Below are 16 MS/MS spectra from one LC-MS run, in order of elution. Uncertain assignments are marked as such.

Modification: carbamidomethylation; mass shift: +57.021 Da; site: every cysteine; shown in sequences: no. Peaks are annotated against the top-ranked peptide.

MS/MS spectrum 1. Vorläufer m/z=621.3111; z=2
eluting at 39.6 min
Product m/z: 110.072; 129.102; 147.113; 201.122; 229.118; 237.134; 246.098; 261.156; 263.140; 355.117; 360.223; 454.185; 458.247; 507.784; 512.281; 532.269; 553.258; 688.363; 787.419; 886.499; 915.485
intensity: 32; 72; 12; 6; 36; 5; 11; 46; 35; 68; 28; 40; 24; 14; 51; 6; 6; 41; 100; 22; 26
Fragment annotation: 787.419 [y9] | 129.102 [y1-H2O] | 355.117 [b3] | 512.281 [y11 2+] | 688.363 [y8] | 454.185 [b4] | 110.072 [imm. H] | 886.499 [y10] | 147.113 [y1] | 532.269 [y6] | 553.258 [b5] | 237.134 [int HV]
Leading candidate: GCHVVGVAGGAEK isolated at M+1 - 0.99

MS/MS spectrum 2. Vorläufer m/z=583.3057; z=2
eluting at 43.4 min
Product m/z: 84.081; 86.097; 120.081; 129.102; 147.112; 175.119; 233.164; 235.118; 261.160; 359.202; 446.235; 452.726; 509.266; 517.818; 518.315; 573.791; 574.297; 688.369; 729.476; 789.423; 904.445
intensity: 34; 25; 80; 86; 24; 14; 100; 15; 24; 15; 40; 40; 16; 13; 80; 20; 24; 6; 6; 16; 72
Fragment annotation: 233.164 [a2] | 120.081 [imm. F] | 904.445 [y8] | 446.235 [y4] | 452.726 [y8 2+] | 84.081 [imm. K-NH3] | 86.097 [imm. L/I] | 261.160 [b2] | 574.297 [parent-NH3 2+] | 573.791 [parent-H2O 2+] | 789.423 [y7] | 509.266 [y9 2+] | 359.202 [y3] | 175.119 [y1] | 688.369 [y6]
Leading candidate: FLDTNKSPSR isolated at M+1 - 0.99

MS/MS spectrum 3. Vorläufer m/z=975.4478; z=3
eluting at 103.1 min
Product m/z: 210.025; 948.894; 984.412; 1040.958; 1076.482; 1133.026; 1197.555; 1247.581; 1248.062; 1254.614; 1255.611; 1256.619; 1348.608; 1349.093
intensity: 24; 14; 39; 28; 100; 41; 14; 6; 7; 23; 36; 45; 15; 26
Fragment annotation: 1076.482 [y18 2+] | 1133.026 [y19 2+] | 984.412 [y16 2+] | 1040.958 [y17 2+] | 1348.608 [y23 2+] | 948.894 [y15 2+] | 1247.581 [y21 2+]
Leading candidate: INDSTQIALAFNDHCTKGECKDTER isolated at M+1 - 0.85

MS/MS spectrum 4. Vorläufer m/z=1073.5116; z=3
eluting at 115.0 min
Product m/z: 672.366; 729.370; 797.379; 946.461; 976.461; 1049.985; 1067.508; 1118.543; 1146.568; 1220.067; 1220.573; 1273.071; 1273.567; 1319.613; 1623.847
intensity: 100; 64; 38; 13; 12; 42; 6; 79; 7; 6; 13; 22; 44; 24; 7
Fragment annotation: 672.366 [y6] | 1118.543 [y10] | 1273.567 [b23 2+ 13C] | 1049.985 [b19 2+] | 1319.613 [y23 2+] | 1273.071 [b23 2+] | 946.461 [y17 2+]
Leading candidate: AGYTSVAEFHYVHHDQAGKPYADPAELSR isolated at M+2 - 0.60

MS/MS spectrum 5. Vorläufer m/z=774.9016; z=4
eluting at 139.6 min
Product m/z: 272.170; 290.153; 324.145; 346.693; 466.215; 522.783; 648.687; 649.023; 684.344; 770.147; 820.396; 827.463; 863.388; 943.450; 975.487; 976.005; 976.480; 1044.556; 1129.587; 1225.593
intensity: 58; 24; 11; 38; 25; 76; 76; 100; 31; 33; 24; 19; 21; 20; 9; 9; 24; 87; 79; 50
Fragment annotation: 1044.556 [y10] | 522.783 [y10 2+] | 346.693 [b6 2+] | 770.147 [parent-NH3 4+] | 684.344 [b19 3+] | 466.215 [b4] | 290.153 [b5 2+] | 975.487 [b18 2+]
Leading candidate: RDGHILVGSTLEHAGYDKTPTADALESLK isolated at M+2 - 0.60

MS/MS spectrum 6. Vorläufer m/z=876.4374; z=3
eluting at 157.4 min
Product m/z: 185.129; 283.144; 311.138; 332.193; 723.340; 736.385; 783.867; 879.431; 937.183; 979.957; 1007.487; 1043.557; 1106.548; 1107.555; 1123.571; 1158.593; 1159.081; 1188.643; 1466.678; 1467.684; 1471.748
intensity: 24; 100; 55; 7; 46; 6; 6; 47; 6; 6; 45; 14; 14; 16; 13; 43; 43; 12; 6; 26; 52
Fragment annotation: 283.144 [a2] | 311.138 [b2] | 1471.748 [y13] | 1158.593 [y21 2+] | 1188.643 [y10] | 736.385 [y13 2+]
Leading candidate: FYACGESIVKPADGPVEHFYIVK isolated at M+1 - 0.60

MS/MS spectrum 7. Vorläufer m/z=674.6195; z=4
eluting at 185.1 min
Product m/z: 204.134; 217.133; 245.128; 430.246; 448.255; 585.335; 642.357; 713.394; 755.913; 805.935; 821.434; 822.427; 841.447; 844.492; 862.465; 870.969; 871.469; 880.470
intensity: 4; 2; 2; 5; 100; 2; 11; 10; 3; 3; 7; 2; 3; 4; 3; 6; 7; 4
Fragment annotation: -
Leading candidate: unidentified

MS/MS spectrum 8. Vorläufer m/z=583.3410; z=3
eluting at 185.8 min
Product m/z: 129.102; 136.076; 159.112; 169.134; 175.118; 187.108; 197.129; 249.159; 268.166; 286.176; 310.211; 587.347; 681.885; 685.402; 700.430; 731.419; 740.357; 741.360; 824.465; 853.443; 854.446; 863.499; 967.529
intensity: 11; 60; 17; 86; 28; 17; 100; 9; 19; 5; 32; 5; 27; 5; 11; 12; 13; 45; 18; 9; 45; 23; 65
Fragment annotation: 136.076 [imm. Y] | 175.118 [y1] | 681.885 [y11 2+] | 863.499 [y7] | 268.166 [b3-H2O] | 824.465 [y14 2+] | 187.108 [b2] | 159.112 [a2] | 731.419 [y12 2+] | 700.430 [y6] | 286.176 [b3] | 587.347 [y5]
Leading candidate: VSVVLEEKYLELAVR isolated at M+1 - 0.50 or VSVVIEEKYLELAVR isolated at M+1 - 0.50
The sequence fits with Ile and with Leu.

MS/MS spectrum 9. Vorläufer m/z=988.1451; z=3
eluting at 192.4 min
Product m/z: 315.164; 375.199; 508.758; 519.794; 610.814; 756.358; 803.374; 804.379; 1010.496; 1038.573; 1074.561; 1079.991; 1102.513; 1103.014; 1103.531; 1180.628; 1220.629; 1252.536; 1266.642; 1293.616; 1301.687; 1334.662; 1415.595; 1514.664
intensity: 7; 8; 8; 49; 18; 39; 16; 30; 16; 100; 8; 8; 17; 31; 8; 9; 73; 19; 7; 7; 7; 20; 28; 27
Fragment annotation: 1220.629 [y11] | 1415.595 [b12] | 1514.664 [b13] | 1334.662 [y12] | 1252.536 [b11] | 610.814 [y11 2+] | 1010.496 [y9] | 1103.531 [y20-H2O 2+]
Leading candidate: MFTAMRDNVEGYVINPLTNNNFATTK isolated at M+1 - 0.60

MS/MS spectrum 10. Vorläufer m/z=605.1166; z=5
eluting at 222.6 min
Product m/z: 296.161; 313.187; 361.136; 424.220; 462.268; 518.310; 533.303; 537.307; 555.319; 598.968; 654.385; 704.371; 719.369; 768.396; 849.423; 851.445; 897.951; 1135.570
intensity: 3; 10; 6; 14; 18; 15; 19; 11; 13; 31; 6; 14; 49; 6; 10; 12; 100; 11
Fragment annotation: 897.951 [y15 2+] | 598.968 [y15 3+] | 518.310 [y4] | 704.371 [y6] | 424.220 [b4-H2O] | 555.319 [b5] | 851.445 [y7] | 1135.570 [y9] | 537.307 [b5-H2O] | 313.187 [int LAQ] | 849.423 [y14 2+] | 361.136 [int GSTD] | 654.385 [b6] | 296.161 [b3-H2O]
Leading candidate: ELAQLVLGSTDVPYGDKVFHFGEPFVR isolated at M+1 - 0.90

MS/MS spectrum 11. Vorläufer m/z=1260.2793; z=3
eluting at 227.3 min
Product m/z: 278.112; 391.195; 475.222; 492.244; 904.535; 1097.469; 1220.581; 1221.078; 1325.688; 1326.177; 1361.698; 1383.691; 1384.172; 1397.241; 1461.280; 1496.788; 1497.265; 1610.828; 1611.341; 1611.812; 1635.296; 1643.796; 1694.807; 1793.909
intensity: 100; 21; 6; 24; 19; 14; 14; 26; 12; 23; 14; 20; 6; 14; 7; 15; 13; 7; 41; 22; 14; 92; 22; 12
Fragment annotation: 278.112 [b2] | 1221.078 [y24 2+] | 492.244 [b4] | 1694.807 [y32 2+] | 391.195 [b3] | 1383.691 [y14] | 1635.296 [y31-H2O 2+] | 475.222 [b4-NH3] | 1384.172 [y27 2+]
Leading candidate: YNITPEFFVQVGAFEQNPSNLETGN[Deamidated]GFKLSGSGTK - 0.15 or YNITPEFFVQVGAFEQNPSNLETGNGFKLSGSGTK isolated at M+1 - 0.10 or YNITPEFFVQVGAFEQN[Deamidated]PSNLETGNGFKLSGSGTK - 0.10

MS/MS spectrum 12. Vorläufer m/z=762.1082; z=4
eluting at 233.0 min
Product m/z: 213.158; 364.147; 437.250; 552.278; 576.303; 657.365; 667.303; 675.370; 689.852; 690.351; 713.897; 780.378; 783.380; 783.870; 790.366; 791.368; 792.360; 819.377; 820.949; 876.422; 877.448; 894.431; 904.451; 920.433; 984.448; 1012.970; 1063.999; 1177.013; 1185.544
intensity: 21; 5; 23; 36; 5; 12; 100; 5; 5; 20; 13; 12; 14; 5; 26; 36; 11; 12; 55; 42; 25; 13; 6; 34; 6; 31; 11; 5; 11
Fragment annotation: 667.303 [y5] | 876.422 [y14 2+] | 552.278 [y4] | 1012.970 [y17 2+] | 437.250 [y3] | 213.158 [b2] | 783.380 [y13 2+] | 894.431 [y7] | 657.365 [b6-H2O] | 780.378 [y6] | 984.448 [y16 2+] | 1177.013 [y20-NH3 2+] | 675.370 [b6] | 576.303 [b5] | 364.147 [int AEY]
Leading candidate: VLAEYVDETGSEWGRELSENLDDYVR isolated at M+1 - 0.90

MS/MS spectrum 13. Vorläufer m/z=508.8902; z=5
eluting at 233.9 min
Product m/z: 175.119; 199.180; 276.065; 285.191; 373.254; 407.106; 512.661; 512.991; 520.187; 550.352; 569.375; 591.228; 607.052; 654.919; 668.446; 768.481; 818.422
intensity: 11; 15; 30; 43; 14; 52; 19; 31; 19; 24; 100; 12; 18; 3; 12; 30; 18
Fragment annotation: 569.375 [y5] | 407.106 [b3] | 285.191 [y5 2+] | 512.991 [y15 3+ 13C] | 276.065 [b2] | 768.481 [y15 2+] | 550.352 [y16 3+] | 520.187 [b4] | 512.661 [y15 3+] | 607.052 [y18 3+] | 373.254 [y3] | 668.446 [y6] | 591.228 [b5] | 175.119 [y1] | 654.919 [y12 2+]
Leading candidate: CDMIAEGIIGAVKEVGVKVPVVVR isolated at M+2 - 0.99

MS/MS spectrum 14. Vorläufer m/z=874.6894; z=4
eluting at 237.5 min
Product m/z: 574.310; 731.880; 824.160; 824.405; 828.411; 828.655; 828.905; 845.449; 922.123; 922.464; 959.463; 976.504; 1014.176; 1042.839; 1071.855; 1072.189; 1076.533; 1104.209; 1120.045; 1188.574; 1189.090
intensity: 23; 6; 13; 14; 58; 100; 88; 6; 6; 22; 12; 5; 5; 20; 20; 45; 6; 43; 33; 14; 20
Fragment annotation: 1072.189 [y29 3+ 13C] | 1104.209 [y30 3+] | 1120.045 [y20 2+] | 574.310 [y10 2+] | 922.464 [y25 3+ 13C] | 1042.839 [y28 3+] | 1071.855 [y29 3+] | 1188.574 [y21 2+] | 845.449 [y15 2+] | 1076.533 [y19 2+] | 922.123 [y25 3+] | 731.880 [y13 2+] | 976.504 [y17 2+]
Leading candidate: ALPSSFQGAFLHSAEFDNLSIDLGTFDRVSPR isolated at M+1 - 0.45 or ALPSSFQGAFLHSAEFDNLSLDLGTFDRVSPR isolated at M+1 - 0.45
The sequence fits with Ile and with Leu.

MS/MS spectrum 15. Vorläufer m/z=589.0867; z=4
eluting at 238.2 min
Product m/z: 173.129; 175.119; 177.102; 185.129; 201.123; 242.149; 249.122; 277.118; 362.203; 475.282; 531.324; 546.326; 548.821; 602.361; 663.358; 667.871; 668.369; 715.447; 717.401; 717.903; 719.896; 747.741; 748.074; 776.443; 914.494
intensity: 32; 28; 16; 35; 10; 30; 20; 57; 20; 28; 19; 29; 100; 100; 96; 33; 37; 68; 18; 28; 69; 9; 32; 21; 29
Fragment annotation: 548.821 [y9 2+] | 663.358 [y12 2+] | 719.896 [y13 2+] | 185.129 [b2] | 914.494 [y16 2+] | 175.119 [y1] | 776.443 [y14 2+]
Leading candidate: ALLQVFELLGGDHPLVGVYRR isolated at M+1 - 0.90

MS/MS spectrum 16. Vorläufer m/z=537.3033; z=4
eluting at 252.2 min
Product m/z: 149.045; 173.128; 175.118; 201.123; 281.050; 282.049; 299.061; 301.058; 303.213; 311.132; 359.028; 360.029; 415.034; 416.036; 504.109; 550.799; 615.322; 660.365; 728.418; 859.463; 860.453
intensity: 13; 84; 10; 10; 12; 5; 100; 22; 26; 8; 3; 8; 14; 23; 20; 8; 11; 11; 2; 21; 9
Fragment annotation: 173.128 [a2] | 303.213 [y2] | 859.463 [y7] | 615.322 [y10 2+] | 660.365 [y5] | 201.123 [b2] | 175.118 [y1] | 550.799 [y9 2+] | 728.418 [y12 2+]
Leading candidate: SIVDKFLIELQAQLEDKR isolated at M+1 - 0.90

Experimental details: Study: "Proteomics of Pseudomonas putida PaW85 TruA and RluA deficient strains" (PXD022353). The sample under study is from Pseudomonas putida KT2440. Recorded for this sample: strain: PaW85 (KT2440 isogenic); material: whole cells; genotype: truA deletion; medium: M9 glucose + casamino acids; time: mid-log phase. Enzyme: trypsin. Instrument: LTQ Orbitrap XL.